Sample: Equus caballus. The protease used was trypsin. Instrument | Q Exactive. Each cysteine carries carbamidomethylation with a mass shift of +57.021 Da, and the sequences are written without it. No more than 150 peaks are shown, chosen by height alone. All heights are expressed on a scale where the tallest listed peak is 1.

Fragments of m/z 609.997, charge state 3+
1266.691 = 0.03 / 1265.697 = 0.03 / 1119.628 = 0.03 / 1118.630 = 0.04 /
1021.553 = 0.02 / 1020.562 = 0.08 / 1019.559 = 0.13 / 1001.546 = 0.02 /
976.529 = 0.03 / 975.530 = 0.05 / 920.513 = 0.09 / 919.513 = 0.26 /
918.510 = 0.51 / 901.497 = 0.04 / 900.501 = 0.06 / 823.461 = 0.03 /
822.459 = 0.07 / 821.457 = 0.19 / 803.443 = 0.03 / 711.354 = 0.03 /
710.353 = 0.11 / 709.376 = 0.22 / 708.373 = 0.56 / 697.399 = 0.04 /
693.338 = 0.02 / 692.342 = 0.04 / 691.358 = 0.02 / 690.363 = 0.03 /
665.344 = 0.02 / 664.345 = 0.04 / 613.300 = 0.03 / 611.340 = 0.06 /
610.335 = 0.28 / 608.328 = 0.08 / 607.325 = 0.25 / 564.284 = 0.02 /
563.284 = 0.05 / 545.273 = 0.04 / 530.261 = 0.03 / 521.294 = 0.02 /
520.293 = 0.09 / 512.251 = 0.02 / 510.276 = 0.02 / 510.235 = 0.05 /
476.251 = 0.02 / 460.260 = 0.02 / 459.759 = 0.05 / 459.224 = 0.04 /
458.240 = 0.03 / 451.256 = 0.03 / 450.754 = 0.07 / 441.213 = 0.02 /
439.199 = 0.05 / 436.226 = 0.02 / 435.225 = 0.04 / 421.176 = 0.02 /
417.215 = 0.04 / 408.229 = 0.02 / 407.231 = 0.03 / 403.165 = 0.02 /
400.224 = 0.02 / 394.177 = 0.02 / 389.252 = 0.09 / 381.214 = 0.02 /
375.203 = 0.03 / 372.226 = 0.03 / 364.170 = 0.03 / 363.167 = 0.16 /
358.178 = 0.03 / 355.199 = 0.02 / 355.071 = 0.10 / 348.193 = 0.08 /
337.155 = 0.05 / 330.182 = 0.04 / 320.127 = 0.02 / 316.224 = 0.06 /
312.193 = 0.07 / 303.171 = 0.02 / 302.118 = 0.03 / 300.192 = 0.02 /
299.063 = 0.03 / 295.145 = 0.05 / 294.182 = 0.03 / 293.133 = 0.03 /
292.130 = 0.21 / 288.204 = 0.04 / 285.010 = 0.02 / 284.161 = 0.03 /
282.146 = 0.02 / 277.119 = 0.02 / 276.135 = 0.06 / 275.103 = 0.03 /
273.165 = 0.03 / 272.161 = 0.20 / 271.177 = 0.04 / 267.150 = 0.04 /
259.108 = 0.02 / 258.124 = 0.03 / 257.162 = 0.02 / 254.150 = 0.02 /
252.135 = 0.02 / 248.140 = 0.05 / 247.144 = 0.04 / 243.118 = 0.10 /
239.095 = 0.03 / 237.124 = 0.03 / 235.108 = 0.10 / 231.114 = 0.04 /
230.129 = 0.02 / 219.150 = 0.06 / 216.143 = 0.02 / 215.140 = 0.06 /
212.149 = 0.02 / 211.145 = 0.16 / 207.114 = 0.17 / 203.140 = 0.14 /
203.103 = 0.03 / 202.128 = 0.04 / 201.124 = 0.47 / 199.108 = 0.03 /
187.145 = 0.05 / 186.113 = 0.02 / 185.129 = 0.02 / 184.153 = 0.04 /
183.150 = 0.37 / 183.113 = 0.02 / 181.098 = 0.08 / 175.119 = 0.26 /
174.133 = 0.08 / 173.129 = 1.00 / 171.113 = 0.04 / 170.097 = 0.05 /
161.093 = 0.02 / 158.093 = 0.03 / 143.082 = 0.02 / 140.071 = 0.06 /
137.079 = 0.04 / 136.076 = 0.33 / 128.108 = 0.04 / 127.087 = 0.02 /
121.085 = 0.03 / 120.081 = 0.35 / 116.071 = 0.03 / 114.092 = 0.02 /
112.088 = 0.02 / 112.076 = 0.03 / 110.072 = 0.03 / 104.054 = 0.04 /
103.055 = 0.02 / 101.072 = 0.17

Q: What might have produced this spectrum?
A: SLAYQFVTPLTSMTIR - 0.99

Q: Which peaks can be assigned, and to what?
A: 101.072: imm Q; 104.054: imm M; 112.088: imm R-NH3; 120.081: imm F; 121.085: imm F isotope; 136.076: imm Y; 137.079: imm Y isotope; 158.093: y1-NH3; 171.113: TP-CO internal; 173.129: a2; 174.133: a2 isotope; 175.119: y1; 181.098: TP-H2O internal; 183.113: b2-H2O; 183.150: PL-CO internal; 184.153: PL-CO internal isotope; 185.129: LA internal; 187.145: LT-CO internal; 199.108: TP internal; 201.124: b2; 202.128: b2 isotope; 207.114: AY-CO internal; 211.145: PL internal; 212.149: PL internal isotope; 215.140: LT internal; 216.143: LT internal isotope; 219.150: FV-CO internal; 235.108: AY internal; 247.144: FV internal; 248.140: QF-CO internal; 252.135: y4-NH3(2+); 254.150: b3-H2O; 271.177: y2-NH3; 272.161: b3; 273.165: b3 isotope; 276.135: QF internal; 288.204: y2; 292.130: YQ internal; 293.133: YQ internal isotope; 294.182: TPL-H2O internal; 302.118: TSM-H2O internal; 312.193: TPL internal; 320.127: TSM internal; 348.193: LAY internal; 363.167: AYQ internal; 364.170: AYQ internal isotope; 372.226: y3-NH3; 375.203: QFV internal; 389.252: y3; 407.231: a4; 417.215: b4-H2O; 421.176: TSMT internal; 435.225: b4; 436.226: b4 isotope; 439.199: YQF internal; 450.754: y8-H2O(2+); 451.256: y8-H2O(2+) isotope; 459.759: y8(2+); 460.260: y8(2+) isotope; 476.251: LAYQ internal; 510.235: AYQF internal; 520.293: y4; 521.294: y4 isotope; 545.273: b5-H2O; 563.284: b5; 564.284: b5 isotope; 607.325: y5; 608.328: y5 isotope; 690.363: y6-H2O; 692.342: b6-H2O; 708.373: y6; 709.376: y6 isotope; 710.353: b6; 711.354: b6 isotope; 803.443: y7-H2O; 821.457: y7; 822.459: y7 isotope; 823.461: y7 2nd isotope; 900.501: y8-H2O; 901.497: y8-H2O isotope; 918.510: y8; 919.513: y8 isotope; 920.513: y8 2nd isotope; 1001.546: y9-H2O; 1019.559: y9; 1020.562: y9 isotope; 1118.630: y10; 1119.628: y10 isotope; 1265.697: y11; 1266.691: y11 isotope

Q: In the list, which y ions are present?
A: y1, y2, y3, y4, y5, y6, y7, y8, y9, y10 and y11.

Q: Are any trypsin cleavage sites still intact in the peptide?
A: No, none.

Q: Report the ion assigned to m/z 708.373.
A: At m/z 708.373 the ion is y6, which denotes the last 6 residues (TSMTIR), charge 1+.

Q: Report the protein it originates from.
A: Inter-alpha-trypsin inhibitor heavy chain H1 (ITIH1, A0A9L0S1S1), residues 596 to 611.